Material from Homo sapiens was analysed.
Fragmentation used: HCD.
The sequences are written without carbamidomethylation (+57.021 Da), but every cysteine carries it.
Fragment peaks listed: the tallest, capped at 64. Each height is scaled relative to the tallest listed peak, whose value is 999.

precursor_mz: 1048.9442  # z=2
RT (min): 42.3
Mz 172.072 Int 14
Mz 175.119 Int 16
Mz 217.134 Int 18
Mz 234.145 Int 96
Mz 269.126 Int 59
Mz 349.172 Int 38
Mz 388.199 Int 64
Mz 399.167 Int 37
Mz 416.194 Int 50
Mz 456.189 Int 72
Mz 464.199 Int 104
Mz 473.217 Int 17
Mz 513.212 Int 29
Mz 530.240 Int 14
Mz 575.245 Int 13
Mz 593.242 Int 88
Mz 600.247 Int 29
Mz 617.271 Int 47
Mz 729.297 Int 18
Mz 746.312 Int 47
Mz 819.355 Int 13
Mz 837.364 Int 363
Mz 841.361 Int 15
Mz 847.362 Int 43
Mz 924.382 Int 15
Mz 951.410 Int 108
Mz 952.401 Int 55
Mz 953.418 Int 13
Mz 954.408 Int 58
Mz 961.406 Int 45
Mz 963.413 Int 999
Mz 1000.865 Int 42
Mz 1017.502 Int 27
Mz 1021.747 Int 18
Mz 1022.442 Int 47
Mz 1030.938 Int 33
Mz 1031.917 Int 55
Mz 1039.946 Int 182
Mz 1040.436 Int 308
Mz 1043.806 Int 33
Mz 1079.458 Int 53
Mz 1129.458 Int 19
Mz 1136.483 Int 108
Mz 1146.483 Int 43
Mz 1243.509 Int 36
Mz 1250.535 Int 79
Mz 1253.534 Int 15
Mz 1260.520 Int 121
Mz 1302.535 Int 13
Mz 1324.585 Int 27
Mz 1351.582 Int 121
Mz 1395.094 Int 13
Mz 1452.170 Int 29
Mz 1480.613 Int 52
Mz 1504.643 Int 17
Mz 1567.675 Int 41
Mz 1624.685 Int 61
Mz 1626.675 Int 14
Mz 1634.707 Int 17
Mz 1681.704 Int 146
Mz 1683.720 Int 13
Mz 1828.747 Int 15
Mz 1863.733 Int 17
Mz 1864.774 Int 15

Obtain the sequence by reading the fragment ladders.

Precursor at m/z 1048.9442 and 2+, hence neutral mass 2095.874 Da.

Reading the y ions from the C-terminus, with water plus a proton (19.018) as the start:
y2 234.145: +215.127 = a gap consistent with K + S
y3 349.172: +115.027 = D
y4 464.199: +115.027 = D
y5 593.242: +129.043 = E
y7 837.364: +244.122 = a gap consistent with F + P, or L/I + M
y8 951.410: +114.046 = N
y9 1022.442: +71.032 = A
y10 1079.458: +57.016 = G
y11 1136.483: +57.025 = G
y12 1250.535: +114.052 = N
y13 1351.582: +101.047 = T
y14 1480.613: +129.031 = E
y16 1624.685: +144.072 = a gap consistent with G + S
y17 1681.704: +57.019 = G
Last y -> MH+ (whole peptide): 415.18 = residues not identified by this step

b ladder, starting at 1.007 for a proton, read from the N-terminus:
b2 172.072: +171.065 = a gap consistent with G + N
b3 269.126: +97.054 = P
b4 416.194: +147.068 = F
b5 473.217: +57.023 = G
b6 530.240: +57.023 = G
b7 617.271: +87.031 = S
b8 746.312: +129.041 = E
b9 847.362: +101.050 = T
b10 961.406: +114.044 = N
b(n) 1146.483: +185.077 = a gap consistent with A + N, or G + Q
b(n) 1260.520: +114.037 = N
b(n) 1504.643: +244.123 = a gap consistent with F + P, or L/I + M
b(n) 1863.733: +359.090 = residues not identified by this step
Subtracting water and the last b ion from MH+: 215.14 = a gap consistent with K + S

Together the steps give [171.065 Da]PFGGSETNGGAN[244.123 Da]EDD[215.127 Da], with each open stretch written as its mass.

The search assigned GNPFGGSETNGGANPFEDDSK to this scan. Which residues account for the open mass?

The gap of 171.065 is GN, calculated 171.064.
The gap of 244.123 is PF, calculated 244.121.
The gap of 215.127 is SK, calculated 215.127.
Whole peptide: calculated 2095.872 Da, measured 2095.874.

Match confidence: 99%
Peak assignments: 172.072 (b2), 234.145 (y2), 269.126 (b3), 349.172 (y3), 388.199 (a4), 399.167 (b4-NH3), 416.194 (b4), 456.189 (b5-NH3), 464.199 (y4), 473.217 (b5), 513.212 (b6-NH3), 530.240 (b6), 575.245 (internal PFGGSE), 593.242 (y5), 600.247 (b7-NH3), 617.271 (b7), 729.297 (b8-NH3), 746.312 (b8), 819.355 (y7-H2O), 837.364 (y7), 841.361 (y17 2+), 847.362 (b9), 951.410 (y8), 954.408 (y19-H2O 2+), 961.406 (b10), 963.413 (y19 2+), 1022.442 (y9), 1039.946 (p-H2O 2+), 1040.436 (p-NH3 2+), 1079.458 (y10), 1129.458 (b13-NH3), 1136.483 (y11), 1146.483 (b13), 1243.509 (b14-NH3), 1250.535 (y12), 1260.520 (b14), 1351.582 (y13), 1480.613 (y14), 1504.643 (b16), 1567.675 (y15), 1624.685 (y16), 1681.704 (y17), 1828.747 (y18), 1863.733 (b19)